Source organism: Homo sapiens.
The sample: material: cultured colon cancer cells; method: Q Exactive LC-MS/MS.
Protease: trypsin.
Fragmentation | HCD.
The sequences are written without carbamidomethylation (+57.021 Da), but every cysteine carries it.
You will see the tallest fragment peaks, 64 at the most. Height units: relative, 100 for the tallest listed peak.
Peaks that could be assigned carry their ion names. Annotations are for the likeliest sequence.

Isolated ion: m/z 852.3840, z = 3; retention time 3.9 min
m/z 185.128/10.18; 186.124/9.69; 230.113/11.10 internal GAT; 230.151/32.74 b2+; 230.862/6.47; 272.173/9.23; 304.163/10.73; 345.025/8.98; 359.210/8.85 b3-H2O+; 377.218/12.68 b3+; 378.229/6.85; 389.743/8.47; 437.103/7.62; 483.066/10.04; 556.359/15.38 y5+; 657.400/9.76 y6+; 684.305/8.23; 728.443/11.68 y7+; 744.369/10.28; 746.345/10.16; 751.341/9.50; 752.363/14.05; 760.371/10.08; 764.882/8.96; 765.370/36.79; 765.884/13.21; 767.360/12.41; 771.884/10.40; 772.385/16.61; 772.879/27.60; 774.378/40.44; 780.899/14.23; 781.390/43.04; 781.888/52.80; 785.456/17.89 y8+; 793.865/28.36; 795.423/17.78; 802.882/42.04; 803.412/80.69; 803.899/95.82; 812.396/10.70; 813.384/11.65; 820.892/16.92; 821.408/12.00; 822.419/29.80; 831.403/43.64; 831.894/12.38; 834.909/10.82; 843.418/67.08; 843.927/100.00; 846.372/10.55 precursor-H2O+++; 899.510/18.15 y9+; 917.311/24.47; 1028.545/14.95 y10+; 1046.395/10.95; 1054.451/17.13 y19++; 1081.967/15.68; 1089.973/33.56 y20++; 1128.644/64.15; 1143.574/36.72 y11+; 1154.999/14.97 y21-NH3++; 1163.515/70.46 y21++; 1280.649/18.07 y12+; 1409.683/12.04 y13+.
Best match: TKFASDDEHDEHDENGATGPVKR (0.99)
Mods: none | Molecular formula: C105H159N33O42 | Calculated monoisotopic mass: 2554.1320 Da | Matched intensity: 25% | Backbone bonds with an ion: 12 of 22 | Stretches of unproven order: T1-K2, S5-D10, G19-R23